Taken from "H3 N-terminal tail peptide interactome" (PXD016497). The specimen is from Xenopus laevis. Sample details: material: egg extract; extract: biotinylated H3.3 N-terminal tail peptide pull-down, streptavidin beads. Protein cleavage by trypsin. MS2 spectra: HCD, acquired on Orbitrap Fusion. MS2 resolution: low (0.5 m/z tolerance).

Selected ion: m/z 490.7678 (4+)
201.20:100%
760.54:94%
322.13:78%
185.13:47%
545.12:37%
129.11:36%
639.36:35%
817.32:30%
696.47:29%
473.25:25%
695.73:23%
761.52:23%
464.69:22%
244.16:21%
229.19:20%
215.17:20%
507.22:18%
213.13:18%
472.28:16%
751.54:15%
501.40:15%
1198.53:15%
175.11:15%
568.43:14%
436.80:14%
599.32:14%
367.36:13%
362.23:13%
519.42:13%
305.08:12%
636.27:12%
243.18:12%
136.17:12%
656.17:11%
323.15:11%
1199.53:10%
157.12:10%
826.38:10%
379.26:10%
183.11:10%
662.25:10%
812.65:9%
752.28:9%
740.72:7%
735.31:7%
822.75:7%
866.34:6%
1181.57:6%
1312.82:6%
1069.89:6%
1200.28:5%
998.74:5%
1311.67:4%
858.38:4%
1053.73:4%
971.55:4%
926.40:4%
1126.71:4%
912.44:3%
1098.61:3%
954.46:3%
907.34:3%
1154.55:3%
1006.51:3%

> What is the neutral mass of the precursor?
From (m/z − 1.00728) × 4 we get 1959.042 Da.

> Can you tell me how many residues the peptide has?
Residue count: 16.

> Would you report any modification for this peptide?
Negative.

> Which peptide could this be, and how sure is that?
1. DLVLEIIREKDQADFR (0.99)

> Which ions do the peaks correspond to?
175.11	y1+
322.13	y2+
636.27	y5+
639.36	y10++
695.73	y11++
760.54	y12++
817.32	y13++
545.12	y13+++
866.34	y14++
229.19	b2+
157.12	y1-H2O+
305.08	y2-NH3+
201.20	a2+
751.54	y12-H2O++ or y6+

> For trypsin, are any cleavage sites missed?
Missed cleavage count: 2; located after R8 and K10.

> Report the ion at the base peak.
For m/z 201.20, the assignment is a2+: the first 2 residues (DL), charge 1+, minus CO.

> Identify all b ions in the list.
b2.

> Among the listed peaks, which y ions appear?
y1, y2, y5, y10, y11, y12, y13 and y14.